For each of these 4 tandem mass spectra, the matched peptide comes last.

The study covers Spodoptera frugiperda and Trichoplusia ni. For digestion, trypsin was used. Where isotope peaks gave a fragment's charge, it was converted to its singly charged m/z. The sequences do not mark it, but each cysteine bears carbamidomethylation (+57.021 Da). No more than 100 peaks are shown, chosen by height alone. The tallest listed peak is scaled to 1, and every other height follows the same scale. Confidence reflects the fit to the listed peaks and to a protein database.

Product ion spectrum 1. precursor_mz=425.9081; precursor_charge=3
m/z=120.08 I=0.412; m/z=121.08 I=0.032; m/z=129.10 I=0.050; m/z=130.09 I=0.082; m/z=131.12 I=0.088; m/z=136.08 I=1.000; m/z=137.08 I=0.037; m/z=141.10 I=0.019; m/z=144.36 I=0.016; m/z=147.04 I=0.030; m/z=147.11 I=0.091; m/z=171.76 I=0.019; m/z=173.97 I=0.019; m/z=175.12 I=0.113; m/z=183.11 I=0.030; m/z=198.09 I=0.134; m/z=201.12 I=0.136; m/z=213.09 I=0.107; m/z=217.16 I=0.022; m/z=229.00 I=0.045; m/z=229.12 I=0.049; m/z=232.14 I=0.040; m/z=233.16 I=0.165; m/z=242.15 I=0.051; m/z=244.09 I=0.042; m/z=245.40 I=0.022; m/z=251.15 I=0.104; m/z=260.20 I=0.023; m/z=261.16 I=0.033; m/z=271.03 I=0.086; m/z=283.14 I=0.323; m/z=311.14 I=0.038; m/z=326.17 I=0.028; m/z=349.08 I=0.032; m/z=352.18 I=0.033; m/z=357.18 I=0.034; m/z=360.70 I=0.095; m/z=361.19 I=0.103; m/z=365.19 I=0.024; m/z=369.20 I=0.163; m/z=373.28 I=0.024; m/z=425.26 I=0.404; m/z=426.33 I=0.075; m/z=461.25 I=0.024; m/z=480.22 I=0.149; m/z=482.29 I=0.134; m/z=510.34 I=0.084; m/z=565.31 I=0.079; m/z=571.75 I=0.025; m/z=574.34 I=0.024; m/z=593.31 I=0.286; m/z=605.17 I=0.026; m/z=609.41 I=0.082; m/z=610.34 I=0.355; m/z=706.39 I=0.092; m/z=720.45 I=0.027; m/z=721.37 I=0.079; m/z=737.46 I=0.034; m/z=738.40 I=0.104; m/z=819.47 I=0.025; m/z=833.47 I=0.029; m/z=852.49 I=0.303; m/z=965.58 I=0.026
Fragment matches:
y1 +K: 147.11
y2 +I: 260.20
y3 +I: 373.28
y4 +H: 510.34
y5 +V: 609.41
y6 +Q: 737.46
y7 +D: 852.49
y8 +L: 965.58
b2 +YF: 311.14
b9++: 565.31
y1-H2O: 129.10
y1-NH3: 130.09
y6-NH3: 720.45
a2: 283.14
internal-LD-CO: 201.12
internal-LD: 229.12
internal-FL-CO: 233.16
internal-DQ: 244.09
internal-HI: 251.15
internal-FL: 261.16
internal-LDQ: 357.18
internal-QVH: 365.19
imm F: 120.08
imm Y: 136.08
imm F 13C: 121.08
imm Y 13C: 137.08
Suggested sequence: YFLDQVHIIK (99%)
Modifications: none
Error: +0.1 ppm
Intensity explained: 52%
Bond coverage: 8 of 9

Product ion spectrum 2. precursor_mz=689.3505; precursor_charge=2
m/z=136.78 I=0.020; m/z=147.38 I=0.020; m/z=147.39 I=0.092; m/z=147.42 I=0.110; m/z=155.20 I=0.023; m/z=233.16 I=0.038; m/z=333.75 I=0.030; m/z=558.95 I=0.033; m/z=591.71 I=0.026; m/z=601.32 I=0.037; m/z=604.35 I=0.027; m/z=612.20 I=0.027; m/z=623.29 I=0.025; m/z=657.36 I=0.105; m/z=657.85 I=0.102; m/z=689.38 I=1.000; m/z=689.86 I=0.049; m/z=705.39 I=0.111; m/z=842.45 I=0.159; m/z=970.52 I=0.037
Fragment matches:
y6: 604.35
y7 +T: 705.39
y8 +H: 842.45
y9 +Q: 970.52
a2: 233.16
Suggested sequence: LFM[+15.9949]QHTSALASR (90%)
Modifications: oxidation on M3
Error: -0.5 ppm
Intensity explained: 18%
Bond coverage: 4 of 11
Source protein: Transcription elongation regulator 1 isoform X1 (LOC113507925, A0A7E5X0I1)

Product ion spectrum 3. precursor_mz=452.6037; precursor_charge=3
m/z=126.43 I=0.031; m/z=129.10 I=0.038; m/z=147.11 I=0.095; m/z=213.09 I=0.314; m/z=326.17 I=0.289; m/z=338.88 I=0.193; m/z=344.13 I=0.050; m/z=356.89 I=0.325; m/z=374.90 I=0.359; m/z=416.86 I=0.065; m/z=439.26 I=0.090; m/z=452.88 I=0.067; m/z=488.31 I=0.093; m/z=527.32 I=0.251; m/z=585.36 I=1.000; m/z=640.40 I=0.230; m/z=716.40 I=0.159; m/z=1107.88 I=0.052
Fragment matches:
y1 +K: 147.11
y4 +DIL: 488.31
y5 +P: 585.36
y6 +M: 716.40
b5: 527.32
b6 +L: 640.40
y1-H2O: 129.10
internal-PD: 213.09
internal-PDI: 326.17
internal-MPD: 344.13
internal-PDIL: 439.26
Suggested sequence: GKVELLMPDILK (90%)
Modifications: none
Error: -0.1 ppm
Intensity explained: 70%
Bond coverage: 5 of 11
Source protein: Uncharacterized protein LOC113496498 (LOC113496498, A0A7E5VTE7)

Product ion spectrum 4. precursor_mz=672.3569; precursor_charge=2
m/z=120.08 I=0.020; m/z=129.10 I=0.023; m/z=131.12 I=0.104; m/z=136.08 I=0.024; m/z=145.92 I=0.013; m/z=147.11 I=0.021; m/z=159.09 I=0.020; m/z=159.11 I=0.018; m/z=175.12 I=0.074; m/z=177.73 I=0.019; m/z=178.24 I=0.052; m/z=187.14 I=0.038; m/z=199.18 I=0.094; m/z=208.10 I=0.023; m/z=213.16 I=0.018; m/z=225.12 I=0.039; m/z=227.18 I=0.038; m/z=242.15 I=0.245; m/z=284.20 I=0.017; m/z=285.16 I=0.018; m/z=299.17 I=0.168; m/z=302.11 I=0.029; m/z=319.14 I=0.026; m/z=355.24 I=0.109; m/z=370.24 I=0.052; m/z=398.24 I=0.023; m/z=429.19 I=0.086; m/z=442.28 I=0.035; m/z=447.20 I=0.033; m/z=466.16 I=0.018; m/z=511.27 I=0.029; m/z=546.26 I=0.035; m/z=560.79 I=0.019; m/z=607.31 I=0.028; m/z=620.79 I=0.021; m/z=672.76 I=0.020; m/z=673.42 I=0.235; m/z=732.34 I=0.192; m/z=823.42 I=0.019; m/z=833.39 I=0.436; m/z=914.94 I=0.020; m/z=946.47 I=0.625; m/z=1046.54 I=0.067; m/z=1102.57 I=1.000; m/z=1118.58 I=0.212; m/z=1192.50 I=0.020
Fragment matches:
y1 +R: 175.12
y4 +QNE: 546.26
y5 +W: 732.34
y6 +T: 833.39
y7 +L: 946.47
y9 +GV: 1102.57
b2 +LQ: 242.15
b3 +G: 299.17
b4 +V: 398.24
b2-NH3: 225.12
a4: 370.24
internal-VL: 213.16
internal-QGV: 285.16
internal-WQN: 429.19
imm W: 159.09
Suggested sequence: LQGVLTWQNER (99%)
Modifications: none
Error: -0.1 ppm
Intensity explained: 68%
Bond coverage: 7 of 10
Source protein: General transcription factor IIH subunit 4 (LOC113501999, A0A7E5WEM2)